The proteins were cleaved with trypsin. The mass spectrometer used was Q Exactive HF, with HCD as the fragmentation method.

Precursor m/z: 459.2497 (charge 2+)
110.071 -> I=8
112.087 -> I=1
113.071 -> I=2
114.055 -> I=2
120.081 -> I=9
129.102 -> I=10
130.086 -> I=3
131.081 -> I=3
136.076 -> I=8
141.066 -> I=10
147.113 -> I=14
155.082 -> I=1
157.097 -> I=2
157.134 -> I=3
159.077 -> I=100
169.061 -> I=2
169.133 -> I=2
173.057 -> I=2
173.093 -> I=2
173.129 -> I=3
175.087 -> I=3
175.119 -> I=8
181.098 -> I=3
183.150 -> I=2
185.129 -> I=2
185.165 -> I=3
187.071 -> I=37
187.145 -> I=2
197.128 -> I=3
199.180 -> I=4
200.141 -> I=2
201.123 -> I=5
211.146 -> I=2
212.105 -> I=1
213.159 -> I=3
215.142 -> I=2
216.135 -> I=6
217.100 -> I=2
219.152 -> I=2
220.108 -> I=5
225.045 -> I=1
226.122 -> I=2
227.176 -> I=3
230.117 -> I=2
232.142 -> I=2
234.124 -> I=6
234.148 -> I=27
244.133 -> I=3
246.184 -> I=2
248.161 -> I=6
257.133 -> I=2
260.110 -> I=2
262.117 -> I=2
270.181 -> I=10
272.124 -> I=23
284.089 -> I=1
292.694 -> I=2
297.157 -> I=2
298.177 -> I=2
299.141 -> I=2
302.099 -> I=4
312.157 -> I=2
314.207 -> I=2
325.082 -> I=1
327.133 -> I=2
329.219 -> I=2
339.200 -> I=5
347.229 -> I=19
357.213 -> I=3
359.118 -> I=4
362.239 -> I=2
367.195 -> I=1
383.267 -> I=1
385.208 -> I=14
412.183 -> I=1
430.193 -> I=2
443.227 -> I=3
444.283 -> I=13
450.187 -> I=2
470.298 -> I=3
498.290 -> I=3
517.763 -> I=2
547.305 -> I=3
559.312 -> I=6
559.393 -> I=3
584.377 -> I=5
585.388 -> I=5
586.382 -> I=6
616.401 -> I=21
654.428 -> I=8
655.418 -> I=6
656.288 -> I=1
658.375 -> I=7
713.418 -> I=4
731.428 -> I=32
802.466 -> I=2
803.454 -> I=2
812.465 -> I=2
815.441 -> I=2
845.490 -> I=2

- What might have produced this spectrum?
  DADGVLLSK
How sure: 99%

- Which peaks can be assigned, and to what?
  {"159.08": "a2", "187.07": "b2", "731.43": "y7", "234.15": "y2", "272.12": "internal-DGV", "616.40": "y6", "347.23": "y3", "385.21": "internal-DGVL", "147.11": "y1", "270.18": "internal-GVL", "129.10": "y1-H2O", "216.14": "y2-H2O", "201.12": "internal-LS", "302.10": "b3", "359.12": "b4", "199.18": "internal-LL-CO", "713.42": "y7-H2O", "130.09": "y1-NH3", "227.18": "internal-LL", "185.17": "internal-VL-CO", "357.21": "y7-H2O++", "213.16": "internal-VL", "173.13": "internal-LS-CO", "157.10": "internal-GV", "169.06": "b2-H2O", "314.21": "internal-LLS", "802.47": "y8", "329.22": "y3-H2O", "173.06": "internal-DG", "383.27": "internal-GVLL", "284.09": "b3-H2O"}

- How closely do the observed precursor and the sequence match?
  The error is -1.9 ppm relative to the theoretical m/z of 459.2506.